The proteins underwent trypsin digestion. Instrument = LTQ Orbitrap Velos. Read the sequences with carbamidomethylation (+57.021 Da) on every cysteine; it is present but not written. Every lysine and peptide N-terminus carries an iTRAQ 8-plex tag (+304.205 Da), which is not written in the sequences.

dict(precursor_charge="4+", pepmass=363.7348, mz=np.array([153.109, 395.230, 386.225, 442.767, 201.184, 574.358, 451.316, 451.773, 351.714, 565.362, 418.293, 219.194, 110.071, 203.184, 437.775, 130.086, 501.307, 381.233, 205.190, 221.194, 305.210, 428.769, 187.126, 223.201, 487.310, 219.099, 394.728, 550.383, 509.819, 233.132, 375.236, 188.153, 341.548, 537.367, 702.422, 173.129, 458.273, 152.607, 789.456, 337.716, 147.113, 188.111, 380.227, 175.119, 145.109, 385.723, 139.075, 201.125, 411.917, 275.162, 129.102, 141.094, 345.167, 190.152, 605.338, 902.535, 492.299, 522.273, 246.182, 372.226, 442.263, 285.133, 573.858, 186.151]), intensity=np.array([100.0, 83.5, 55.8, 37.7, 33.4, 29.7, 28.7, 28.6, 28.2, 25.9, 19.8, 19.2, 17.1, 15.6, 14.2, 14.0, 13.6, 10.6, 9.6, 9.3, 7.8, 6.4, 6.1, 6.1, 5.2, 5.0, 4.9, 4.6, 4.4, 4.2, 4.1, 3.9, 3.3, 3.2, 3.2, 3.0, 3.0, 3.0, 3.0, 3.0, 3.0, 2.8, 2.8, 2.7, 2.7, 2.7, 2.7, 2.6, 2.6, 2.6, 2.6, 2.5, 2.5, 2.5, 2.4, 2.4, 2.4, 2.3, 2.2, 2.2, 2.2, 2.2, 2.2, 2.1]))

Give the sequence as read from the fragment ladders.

The uncharged mass of the precursor at m/z 363.7348 (4+) is 1450.910 Da.

b ladder (N-terminus first), start = proton (1.007):
b1 418.293: +417.286 = L/I with the terminal +304.21
b2 565.362: +147.069 = F
b3 702.422: +137.060 = H
b4 789.456: +87.034 = S
b5 902.535: +113.079 = L/I
Subtracting water and the last b ion from MH+: 531.37 = possibly K(+304.21) + V

Putting the steps together: LFHSL(531.37 Da). This is not a full sequence. L is written for L/I.

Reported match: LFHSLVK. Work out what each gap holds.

VK(+304.21) accounts for the 531.37 gap (calc. 531.369).
Total: 1450.912 Da calculated, 1450.910 Da from the precursor.

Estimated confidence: 0.99
Fragment ions: immonium H (110.071), FH internal (285.133), whole tag (305.210), b3++ (351.714), b4-H2O++ (386.225), b4++ (395.230), b1 (418.293), b5-H2O++ (442.767), y1 (451.316), b5++ (451.773), b6-H2O++ (492.299), b6++ (501.307), a2 (537.367), y2 (550.383), b2 (565.362), b3 (702.422), b4 (789.456), b5 (902.535)